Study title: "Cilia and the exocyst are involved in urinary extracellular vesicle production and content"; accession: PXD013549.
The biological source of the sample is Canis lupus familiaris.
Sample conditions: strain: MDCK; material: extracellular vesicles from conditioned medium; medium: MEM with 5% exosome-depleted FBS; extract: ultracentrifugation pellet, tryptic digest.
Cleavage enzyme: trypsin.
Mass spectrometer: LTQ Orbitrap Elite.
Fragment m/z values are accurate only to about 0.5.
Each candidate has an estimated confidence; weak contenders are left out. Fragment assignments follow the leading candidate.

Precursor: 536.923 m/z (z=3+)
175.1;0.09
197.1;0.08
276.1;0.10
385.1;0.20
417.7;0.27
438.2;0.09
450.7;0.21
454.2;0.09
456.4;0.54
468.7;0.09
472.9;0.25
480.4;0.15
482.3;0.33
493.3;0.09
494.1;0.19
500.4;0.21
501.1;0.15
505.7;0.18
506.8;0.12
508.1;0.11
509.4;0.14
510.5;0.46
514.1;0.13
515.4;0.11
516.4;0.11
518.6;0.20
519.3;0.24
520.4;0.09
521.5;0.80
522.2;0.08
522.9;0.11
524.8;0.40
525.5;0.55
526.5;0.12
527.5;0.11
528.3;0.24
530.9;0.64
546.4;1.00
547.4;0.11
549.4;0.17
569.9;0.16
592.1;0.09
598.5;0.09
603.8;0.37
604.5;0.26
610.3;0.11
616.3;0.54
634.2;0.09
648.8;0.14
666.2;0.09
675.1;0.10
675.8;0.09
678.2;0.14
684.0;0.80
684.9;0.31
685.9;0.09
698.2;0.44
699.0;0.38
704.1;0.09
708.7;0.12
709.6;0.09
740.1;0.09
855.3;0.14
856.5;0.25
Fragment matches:
- 175.1: y1
- 276.1: y2
- 549.4: y4
- 678.2: y5
- 417.7: y6^2+
- 482.3: y7^2+
- 546.4: y8^2+
- 603.8: y9^2+
- 684.0: y10^2+
- 456.4: y10^3+
- 530.9: b8^2+
- 385.1: b3-H2O
Top hit: EIC(cam)DKEREC(cam)LTR
Estimated probability: 99%
Elemental formula: C63H109N21O24S2 | Monoisotopic mass: 1607.7396 Da | Explained intensity: 32% | Bonds covered: 9 of 11 | Species: Canis lupus | Observed mass: 1607.747 Da | Stretches of unproven order: E1-I2, C9-L10